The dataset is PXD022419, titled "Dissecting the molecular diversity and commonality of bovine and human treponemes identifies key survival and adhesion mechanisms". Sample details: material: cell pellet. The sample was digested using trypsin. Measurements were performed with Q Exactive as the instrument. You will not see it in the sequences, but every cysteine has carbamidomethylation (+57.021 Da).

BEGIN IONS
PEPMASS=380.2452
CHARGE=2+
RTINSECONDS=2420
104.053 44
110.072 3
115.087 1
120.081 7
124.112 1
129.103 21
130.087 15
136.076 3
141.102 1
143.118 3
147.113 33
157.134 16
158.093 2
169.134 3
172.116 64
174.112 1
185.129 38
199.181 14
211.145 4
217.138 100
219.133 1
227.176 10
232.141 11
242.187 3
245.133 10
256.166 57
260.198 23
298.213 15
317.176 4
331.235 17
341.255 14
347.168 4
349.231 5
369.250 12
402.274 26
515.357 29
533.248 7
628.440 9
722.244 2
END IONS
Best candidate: MIIAAIK [50%]; MILAALK [50%]
Mass alone cannot separate the I and L versions.
Neutral mass: 758.476 Da
Assignments for the leading candidate:
m/z 104.05: immonium M
m/z 129.10: y1-H2O
m/z 130.09: y1-NH3
m/z 147.11: y1
m/z 157.13: internal IA-CO
m/z 185.13: internal IA
m/z 199.18: internal II-CO
m/z 217.14: a2
m/z 227.18: internal II
m/z 242.19: y2-H2O
m/z 245.13: b2
m/z 256.17: internal IAA
m/z 260.20: y2
m/z 298.21: internal IIA
m/z 331.24: y3
m/z 369.25: internal IIAA
m/z 402.27: y4
m/z 515.36: y5
m/z 628.44: y6